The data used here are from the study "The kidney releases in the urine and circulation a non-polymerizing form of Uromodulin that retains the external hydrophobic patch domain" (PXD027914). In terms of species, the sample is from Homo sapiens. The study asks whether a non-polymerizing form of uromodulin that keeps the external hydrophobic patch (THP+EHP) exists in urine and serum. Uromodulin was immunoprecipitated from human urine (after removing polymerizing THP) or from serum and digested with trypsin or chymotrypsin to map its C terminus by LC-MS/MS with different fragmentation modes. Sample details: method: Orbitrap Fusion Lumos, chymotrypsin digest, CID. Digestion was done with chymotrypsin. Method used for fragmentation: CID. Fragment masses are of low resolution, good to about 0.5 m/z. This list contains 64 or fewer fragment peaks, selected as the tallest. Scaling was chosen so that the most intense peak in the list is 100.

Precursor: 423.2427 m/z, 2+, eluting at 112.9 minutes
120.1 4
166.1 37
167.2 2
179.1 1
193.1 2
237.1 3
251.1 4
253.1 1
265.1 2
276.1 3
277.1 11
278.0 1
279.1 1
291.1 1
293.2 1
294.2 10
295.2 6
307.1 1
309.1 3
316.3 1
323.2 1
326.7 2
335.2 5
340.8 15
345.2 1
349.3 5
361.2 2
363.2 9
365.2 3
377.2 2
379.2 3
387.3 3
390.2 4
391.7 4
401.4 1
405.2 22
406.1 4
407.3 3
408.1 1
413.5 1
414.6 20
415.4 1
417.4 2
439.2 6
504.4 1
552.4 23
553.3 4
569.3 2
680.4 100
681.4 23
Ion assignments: 166.1 = y1 +F; 294.2 = y2 +Q; 407.3 = y3 +L; 439.2 = b4; 552.4 = b5 +L; 680.4 = b6 +Q; 276.1 = y2-H2O; 277.1 = y2-NH3; 390.2 = y3-NH3; 309.1 = b3-NH3; 120.1 = immonium F; 408.1 = y3 iso1; 553.3 = b5 iso1; 681.4 = b6 iso1
Possible identities: {"VPEILQF": "98%"}
Elemental formula: C41H64N8O11; Precursor mass error: +1.6 ppm; Bond coverage: 3 of 6; Source protein: Lysosomal alpha-glucosidase (GAA, P10253); Position in protein: 628-634; Neutral mass: 844.471 Da; Order not fixed by the main ion series: V1-I4